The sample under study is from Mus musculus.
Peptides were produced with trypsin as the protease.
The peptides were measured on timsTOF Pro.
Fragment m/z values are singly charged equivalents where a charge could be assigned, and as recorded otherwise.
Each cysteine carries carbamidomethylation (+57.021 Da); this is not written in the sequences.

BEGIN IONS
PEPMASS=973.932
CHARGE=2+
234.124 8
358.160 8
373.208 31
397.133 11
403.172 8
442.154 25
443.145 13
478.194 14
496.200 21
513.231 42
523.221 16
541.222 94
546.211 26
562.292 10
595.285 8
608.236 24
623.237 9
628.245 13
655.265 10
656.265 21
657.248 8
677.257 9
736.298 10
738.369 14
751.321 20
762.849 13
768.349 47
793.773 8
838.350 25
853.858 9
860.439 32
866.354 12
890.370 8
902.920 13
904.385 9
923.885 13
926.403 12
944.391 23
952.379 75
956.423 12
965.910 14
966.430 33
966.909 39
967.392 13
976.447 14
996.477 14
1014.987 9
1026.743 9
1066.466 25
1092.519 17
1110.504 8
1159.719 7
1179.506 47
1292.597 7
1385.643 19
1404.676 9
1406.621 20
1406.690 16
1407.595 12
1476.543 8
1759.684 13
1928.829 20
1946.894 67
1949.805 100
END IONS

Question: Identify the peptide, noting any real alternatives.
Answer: (-17.03)-QTDNVNLNLDTQSGCER (99%)

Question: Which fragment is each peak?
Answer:
442.15	b4
513.23	a5
523.22	b5-H2O
541.22	b5
608.24	y5
655.27	b6
736.30	y6
751.32	b7-NH3
768.35	b7
952.38	y8
1110.50	b10
1179.51	y10
1292.60	y11
1406.62	y12

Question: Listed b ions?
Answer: b4, b5, b6, b7 and b10.

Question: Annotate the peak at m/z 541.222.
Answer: The signal at m/z 541.222 is annotated b5: the first 5 residues (QTDNV), charge 1+.

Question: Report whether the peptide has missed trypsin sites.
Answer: No.

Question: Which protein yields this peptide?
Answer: Disintegrin and metalloproteinase domain-containing protein 7 (Adam7, O35227), residues 771 to 787.